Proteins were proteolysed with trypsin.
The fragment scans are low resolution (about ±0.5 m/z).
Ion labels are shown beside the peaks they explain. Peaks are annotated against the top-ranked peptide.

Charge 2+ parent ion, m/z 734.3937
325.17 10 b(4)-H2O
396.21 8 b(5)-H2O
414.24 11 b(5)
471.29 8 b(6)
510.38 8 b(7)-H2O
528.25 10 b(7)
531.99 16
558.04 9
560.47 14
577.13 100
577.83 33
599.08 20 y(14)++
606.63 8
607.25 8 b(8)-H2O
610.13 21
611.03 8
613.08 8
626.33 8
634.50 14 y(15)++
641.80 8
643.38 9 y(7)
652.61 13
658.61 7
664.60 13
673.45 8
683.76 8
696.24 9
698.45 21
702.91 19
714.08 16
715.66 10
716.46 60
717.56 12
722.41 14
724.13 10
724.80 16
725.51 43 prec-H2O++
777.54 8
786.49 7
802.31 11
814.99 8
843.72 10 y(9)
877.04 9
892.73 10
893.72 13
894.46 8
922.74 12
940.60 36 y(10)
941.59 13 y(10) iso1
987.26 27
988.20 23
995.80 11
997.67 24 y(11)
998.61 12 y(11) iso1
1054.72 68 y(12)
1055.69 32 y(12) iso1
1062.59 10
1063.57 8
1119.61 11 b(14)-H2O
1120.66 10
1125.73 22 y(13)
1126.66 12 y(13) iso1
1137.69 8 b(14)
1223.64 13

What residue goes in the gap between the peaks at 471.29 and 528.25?
Gap 56.96: glycine (G), residue mass 57.02.

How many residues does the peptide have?
17 residues.

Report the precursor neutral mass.
Take the m/z, subtract 1.00728, multiply what remains by 2, and you get 1466.773 Da.

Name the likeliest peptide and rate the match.
EAAAAGGPEAAAAVLAK
Estimated probability: 99%

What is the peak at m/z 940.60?
m/z 940.60 is identified as y(10), representing the last 10 residues (PEAAAAVLAK), charge 1+.

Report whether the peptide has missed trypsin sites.
Missed sites: 0.

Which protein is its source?
Lysine--tRNA ligase (CHLRE_06g296250v5, A0A2K3DQL0), residues 413 to 429.